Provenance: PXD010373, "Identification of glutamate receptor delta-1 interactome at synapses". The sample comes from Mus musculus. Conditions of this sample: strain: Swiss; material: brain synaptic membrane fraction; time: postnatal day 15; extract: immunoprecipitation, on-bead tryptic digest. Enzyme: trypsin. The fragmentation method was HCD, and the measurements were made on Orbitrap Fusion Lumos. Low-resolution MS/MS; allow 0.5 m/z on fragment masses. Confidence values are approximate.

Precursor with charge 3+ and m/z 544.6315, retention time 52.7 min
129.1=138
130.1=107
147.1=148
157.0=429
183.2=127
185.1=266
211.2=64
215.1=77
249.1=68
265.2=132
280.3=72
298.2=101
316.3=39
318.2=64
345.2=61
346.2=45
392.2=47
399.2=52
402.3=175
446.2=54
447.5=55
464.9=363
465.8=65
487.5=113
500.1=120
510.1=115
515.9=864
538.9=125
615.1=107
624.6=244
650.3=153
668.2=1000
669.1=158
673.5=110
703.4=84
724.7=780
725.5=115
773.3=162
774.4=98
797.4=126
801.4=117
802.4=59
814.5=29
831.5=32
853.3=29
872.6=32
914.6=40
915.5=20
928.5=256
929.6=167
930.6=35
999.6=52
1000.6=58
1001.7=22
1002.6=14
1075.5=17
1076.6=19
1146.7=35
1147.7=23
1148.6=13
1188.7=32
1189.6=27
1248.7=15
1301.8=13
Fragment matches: y1 (147.1), y3 (446.2), y5 (703.4), y6 (831.5), y7 (928.5), y7++ (464.9), y8 (999.6), y8++ (500.1), y9 (1146.7), y10++ (624.6), y11++ (668.2), y12++ (724.7), y13+++ (515.9), b2 (185.1), b3 (298.2), b8 (801.4), y1-H2O (129.1), y6-NH3 (814.5), b8-H2O++ (392.2), a2 (157.0), precursor-H2O+++ (538.9), b8 iso1 (802.4), y7 iso1 (929.6), y9 iso1 (1147.7)
Suggested sequence: SPLSTFAPQKEWIK
Posterior probability: 98%
PTMs: none
Error: +0.5 ppm
Organism: Mus musculus
Measured neutral mass: 1630.873 Da